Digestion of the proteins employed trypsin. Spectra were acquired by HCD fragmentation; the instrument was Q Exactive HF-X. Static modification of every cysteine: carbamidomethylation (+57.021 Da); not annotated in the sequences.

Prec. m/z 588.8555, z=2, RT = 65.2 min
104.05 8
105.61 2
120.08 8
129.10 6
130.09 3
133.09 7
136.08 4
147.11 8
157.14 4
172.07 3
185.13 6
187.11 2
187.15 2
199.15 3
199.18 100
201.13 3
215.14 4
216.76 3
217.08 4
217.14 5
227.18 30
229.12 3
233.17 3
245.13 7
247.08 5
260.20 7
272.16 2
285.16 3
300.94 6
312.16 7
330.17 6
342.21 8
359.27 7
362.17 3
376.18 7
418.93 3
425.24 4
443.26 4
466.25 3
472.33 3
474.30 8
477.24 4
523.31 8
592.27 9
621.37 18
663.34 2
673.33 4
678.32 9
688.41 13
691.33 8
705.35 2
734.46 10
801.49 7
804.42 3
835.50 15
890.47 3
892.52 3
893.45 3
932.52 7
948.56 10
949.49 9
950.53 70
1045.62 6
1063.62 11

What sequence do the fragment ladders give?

The precursor sits at m/z 588.8555 with charge 2+, so the neutral mass is 1175.696 Da.

y series from the C-terminal end, starting value H2O + H+ (19.018):
y1 147.11: +128.09 = K
y2 260.20: +113.09 = L/I
y3 359.27: +99.07 = V
y4 474.30: +115.03 = D
y5 621.37: +147.07 = F
y6 734.46: +113.09 = L/I
y7 835.50: +101.04 = T
y8 950.53: +115.03 = D
y9 1063.62: +113.09 = L/I
Interval from the last y ion to the full peptide (MH+): 113.08 = L/I

b series, read from the N-terminus, starting from a proton (1.007):
b2 227.18: +226.17 = perhaps L/I + L/I
b3 342.21: +115.03 = D
b4 443.26: +101.05 = T

The matching sequence is LLDTLFDVLK, which has a calculated mass of 1175.680 Da. Caveat: nothing in these steps tells L from I.

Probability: 99%
Peak identities: 147.11 (y1), 260.20 (y2), 359.27 (y3), 474.30 (y4), 621.37 (y5), 734.46 (y6), 835.50 (y7), 950.53 (y8), 1063.62 (y9), 227.18 (b2), 342.21 (b3), 443.26 (b4), 129.10 (y1-H2O), 130.09 (y1-NH3), 932.52 (y8-H2O), 425.24 (b4-H2O), 199.18 (a2), 187.15 (internal TL-CO), 201.13 (internal LD-CO), 215.14 (internal TL), 217.08 (internal DT), 229.12 (internal LD), 312.16 (internal LDT-H2O), 330.17 (internal LDT), 362.17 (internal FDV), 477.24 (internal DTLF), 120.08 (Imm-F)
Probably mixed in: MPFITDILAR, 2+, precursor 588.83. Ions: 472.33 (y4), 688.41 (y6), 801.49 (y7), 948.56 (y8), 1045.62 (y9)